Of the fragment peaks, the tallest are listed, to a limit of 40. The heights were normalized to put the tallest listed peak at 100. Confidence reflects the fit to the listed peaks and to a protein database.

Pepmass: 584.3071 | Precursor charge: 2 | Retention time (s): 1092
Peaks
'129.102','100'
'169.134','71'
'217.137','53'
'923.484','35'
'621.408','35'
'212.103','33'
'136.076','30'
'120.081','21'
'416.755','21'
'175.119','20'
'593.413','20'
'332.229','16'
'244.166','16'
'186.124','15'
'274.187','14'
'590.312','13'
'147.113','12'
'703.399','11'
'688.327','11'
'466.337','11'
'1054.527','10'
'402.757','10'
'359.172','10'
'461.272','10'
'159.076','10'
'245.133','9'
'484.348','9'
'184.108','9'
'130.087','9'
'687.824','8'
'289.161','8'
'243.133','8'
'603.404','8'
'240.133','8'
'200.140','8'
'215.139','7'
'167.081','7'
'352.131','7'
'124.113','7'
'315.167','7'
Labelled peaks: 129.102: y1-H2O; 130.087: y1-NH3; 136.076: imm Y; 147.113: y1; 217.137: a2; 245.133: b2; 315.167: int(EGK); 332.229: y3; 352.131: int(MGY); 461.272: y4; 590.312: y5; 703.399: y6; 923.484: y8; 1054.527: y9
Suggested sequence: IMGYIEEGKK
Estimated confidence: 0.99
Could also be: -
Calculated monoisotopic mass: 1166.6005 Da
Bonds covered: 7 of 9

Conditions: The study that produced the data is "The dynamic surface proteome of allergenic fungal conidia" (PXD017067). Digested with trypsin. The spectra were recorded on Q Exactive.